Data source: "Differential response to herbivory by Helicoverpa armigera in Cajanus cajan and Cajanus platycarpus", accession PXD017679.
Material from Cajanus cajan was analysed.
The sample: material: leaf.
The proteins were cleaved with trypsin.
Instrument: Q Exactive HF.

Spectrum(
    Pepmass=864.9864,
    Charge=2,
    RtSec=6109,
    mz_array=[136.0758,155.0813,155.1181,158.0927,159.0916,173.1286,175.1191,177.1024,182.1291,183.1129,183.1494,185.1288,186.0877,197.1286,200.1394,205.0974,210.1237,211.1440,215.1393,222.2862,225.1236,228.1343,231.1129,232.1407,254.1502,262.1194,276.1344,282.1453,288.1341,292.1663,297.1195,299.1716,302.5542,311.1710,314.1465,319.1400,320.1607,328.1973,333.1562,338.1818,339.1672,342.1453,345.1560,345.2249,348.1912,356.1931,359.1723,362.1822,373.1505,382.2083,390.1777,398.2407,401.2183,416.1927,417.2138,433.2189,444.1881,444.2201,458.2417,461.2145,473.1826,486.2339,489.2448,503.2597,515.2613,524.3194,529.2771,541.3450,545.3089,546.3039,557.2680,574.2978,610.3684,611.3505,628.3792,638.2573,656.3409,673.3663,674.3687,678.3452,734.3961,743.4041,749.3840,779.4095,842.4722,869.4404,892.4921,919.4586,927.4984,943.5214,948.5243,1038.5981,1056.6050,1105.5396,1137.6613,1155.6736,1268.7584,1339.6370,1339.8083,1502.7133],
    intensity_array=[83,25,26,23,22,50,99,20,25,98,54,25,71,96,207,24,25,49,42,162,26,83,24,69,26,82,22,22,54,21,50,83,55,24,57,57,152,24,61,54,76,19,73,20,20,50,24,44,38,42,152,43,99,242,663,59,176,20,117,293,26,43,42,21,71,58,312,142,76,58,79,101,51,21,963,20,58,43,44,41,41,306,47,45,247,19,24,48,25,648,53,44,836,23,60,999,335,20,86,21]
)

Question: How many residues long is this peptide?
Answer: Number of residues: 17.

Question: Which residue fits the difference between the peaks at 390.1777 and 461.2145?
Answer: Here the gap is 71.0368, a match for alanine (A) with its residue mass of 71.0371.

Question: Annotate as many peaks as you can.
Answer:
158.0927	y1-NH3
175.1191	y1
177.1024	GF-CO internal
185.1288	AI internal
186.0877	NA internal
197.1286	PV internal
205.0974	GF internal
215.1393	LT internal
232.1407	y2
262.1194	FN internal
276.1344	b3
299.1716	NAI internal
319.1400	GFN internal
328.1973	y3-NH3
333.1562	FNA internal
345.2249	y3
362.1822	a4
373.1505	b4-NH3
390.1777	b4
398.2407	NAIV internal
433.2189	a5
444.1881	b5-NH3
461.2145	b5
524.3194	y5-NH3
541.3450	y5
546.3039	a6
557.2680	b6-NH3
574.2978	b6
610.3684	y6-H2O
611.3505	y6-NH3
628.3792	y6
656.3409	b7-NH3
673.3663	b7
743.4041	y7
842.4722	y8
943.5214	y9
1038.5981	y10-H2O
1056.6050	y10
1137.6613	y11-H2O
1155.6736	y11
1268.7584	y12

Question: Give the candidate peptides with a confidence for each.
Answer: AGFNAIVLTVDSPVLGR
Probability: 0.99

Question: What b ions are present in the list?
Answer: b3, b4, b5, b6 and b7.

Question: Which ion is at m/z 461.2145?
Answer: m/z 461.2145: b5, the first 5 residues (AGFNA), charge 1+.